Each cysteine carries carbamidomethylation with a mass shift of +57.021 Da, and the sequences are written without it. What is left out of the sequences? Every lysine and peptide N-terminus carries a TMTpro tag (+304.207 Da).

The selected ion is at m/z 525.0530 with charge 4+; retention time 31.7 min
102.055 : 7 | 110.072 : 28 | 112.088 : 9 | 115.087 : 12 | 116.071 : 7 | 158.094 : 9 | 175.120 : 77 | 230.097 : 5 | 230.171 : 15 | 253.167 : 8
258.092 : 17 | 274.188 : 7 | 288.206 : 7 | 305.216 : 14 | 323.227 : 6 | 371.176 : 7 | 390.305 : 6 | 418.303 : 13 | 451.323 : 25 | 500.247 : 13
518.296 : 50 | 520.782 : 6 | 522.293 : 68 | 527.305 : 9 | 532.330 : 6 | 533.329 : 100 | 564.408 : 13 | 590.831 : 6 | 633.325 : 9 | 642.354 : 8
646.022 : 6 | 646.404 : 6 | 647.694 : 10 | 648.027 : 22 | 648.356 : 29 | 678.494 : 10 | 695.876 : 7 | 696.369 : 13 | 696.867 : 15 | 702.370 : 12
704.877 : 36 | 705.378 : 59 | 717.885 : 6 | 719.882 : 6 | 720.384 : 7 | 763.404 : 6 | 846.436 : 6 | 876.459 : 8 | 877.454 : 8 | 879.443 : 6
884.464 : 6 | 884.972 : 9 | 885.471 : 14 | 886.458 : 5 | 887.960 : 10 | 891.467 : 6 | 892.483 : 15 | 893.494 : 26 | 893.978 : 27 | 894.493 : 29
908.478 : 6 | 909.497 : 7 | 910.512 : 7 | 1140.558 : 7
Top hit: LDLRDDKDTIER
ID confidence: 0.99
Alternative assignments: none
Mods: only the fixed ones; Chemical formula: C77[13C]14H155N21[15N]4O30; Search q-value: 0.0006; From protein: Ras-related C3 botulinum toxin substrate 3 (Rac3, P60764); Residues: 117-128; Organism: Mus musculus
Peaks accounted for: 102.06 imm. E | 112.09 imm. R-17 | 158.09 y1-17 | 175.12 y1 | 305.22 whole tag | 390.31 a1 | 418.30 b1 | 500.25 internal DLRD | 518.30 y4 | 522.29 y10(3+) | 527.31 b8(3+) | 533.33 b2 | 590.83 y7(2+) | 633.33 y5 | 717.89 y9-17(2+)

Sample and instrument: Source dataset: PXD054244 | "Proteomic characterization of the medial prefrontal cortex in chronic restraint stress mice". Species sampled: Mus musculus. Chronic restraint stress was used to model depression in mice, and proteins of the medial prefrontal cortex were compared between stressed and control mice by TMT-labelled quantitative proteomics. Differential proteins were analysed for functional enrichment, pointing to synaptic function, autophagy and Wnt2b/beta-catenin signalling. Experimental condition: material: medial prefrontal cortex. Proteolysis was carried out with trypsin. What were the spectra measured on? Orbitrap Fusion Lumos.